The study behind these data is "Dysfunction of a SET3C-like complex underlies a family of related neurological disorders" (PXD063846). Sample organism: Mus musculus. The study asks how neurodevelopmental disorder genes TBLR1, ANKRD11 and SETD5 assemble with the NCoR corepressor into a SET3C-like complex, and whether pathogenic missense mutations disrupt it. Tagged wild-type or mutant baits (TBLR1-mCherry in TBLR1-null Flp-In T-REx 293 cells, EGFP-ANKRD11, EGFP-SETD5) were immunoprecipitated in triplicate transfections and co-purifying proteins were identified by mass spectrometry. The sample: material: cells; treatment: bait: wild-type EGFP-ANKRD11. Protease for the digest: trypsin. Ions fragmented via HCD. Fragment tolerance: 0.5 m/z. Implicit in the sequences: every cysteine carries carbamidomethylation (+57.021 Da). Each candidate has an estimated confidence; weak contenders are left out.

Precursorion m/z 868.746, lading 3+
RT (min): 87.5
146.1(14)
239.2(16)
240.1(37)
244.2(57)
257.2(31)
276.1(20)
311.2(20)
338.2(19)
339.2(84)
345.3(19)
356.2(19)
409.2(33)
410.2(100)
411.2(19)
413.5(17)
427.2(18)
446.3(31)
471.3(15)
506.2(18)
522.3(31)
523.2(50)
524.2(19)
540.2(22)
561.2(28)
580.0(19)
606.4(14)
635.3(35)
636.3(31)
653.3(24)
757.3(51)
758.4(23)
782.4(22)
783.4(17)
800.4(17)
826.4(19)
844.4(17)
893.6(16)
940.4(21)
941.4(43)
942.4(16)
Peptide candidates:
1) [Gln->pyro-Glu]-QQVALLM[Oxidation]QM[Oxidation]TAEESANSPVDTTPK 0.99
Monoisotopic mass: 2603.2095 Da; Explained intensity: 55%; Cleavages seen: 10 of 23; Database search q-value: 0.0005; Protein match: Ankyrin repeat domain-containing protein 11 (Ankrd11, E9Q4F7); Residues: 115-138; Species: Mus musculus
Explained peaks: 240.1 is b2; 244.2 is y2; 311.2 is a3; 339.2 is b3; 345.3 is y3; 410.2 is b4; 411.2 is b4 M+1; 446.3 is y4; 506.2 is b5-NH3; 523.2 is b5; 524.2 is b5 M+1; 561.2 is y5; 757.3 is y7; 758.4 is y7 M+1; 826.4 is y8-H2O; 844.4 is y8; 940.4 is y9-H2O